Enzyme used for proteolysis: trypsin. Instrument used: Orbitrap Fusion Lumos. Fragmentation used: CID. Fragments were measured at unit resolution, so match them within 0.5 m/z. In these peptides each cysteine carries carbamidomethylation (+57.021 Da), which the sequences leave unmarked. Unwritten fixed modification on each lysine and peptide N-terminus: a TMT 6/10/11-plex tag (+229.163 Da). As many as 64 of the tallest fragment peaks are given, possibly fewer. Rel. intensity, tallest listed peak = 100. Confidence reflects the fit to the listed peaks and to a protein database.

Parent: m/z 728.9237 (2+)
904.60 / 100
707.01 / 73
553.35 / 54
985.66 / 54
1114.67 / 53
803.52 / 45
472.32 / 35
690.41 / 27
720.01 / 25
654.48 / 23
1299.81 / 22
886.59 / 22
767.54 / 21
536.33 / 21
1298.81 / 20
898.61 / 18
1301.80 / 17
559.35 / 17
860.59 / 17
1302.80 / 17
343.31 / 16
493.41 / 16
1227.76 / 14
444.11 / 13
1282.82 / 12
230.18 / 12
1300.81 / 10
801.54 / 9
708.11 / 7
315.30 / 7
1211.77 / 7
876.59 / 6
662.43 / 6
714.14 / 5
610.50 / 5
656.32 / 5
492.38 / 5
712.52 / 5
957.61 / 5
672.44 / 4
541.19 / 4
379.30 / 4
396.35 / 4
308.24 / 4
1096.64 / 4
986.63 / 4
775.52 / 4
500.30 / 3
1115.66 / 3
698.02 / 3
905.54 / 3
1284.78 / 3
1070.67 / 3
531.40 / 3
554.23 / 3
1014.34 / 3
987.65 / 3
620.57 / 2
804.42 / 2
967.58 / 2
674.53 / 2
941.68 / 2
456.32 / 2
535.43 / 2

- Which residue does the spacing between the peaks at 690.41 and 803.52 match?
  Delta = 113.11; match: leucine or isoleucine (L/I) (residue mass 113.08).

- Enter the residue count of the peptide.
  11 amino acid residues.

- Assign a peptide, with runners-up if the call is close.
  {"LESMLTPPIAR": "99%"}

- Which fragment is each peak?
  456.32: y4, 553.35: y5, 654.48: y6, 767.54: y7, 898.61: y8, 985.66: y9, 493.41: y9²⁺, 1114.67: y10, 343.31: b1, 472.32: b2, 559.35: b3, 690.41: b4, 803.52: b5, 904.60: b6, 1211.77: b9, 1282.82: b10, 535.43: y5-H2O, 536.33: y5-NH3, 967.58: y9-H2O, 1096.64: y10-H2O, 672.44: b4-H2O, 886.59: b6-H2O, 315.30: a1, 531.40: a3, 662.43: a4, 775.52: a5, 876.59: a6, 1070.67: a8, 720.01: prec-H2O²⁺, 554.23: y5+i, 804.42: b5+i, 905.54: b6+i, 986.63: y9+i, 1115.66: y10+i

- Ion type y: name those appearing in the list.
  y4, y5, y6, y7, y8, y9 and y10.

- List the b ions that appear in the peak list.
  b1, b2, b3, b4, b5, b6, b9 and b10.

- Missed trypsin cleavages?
  Zero missed sites.

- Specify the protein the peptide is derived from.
  Fanconi anemia group D2 protein (FANCD2, Q9BXW9), residues 976 to 986.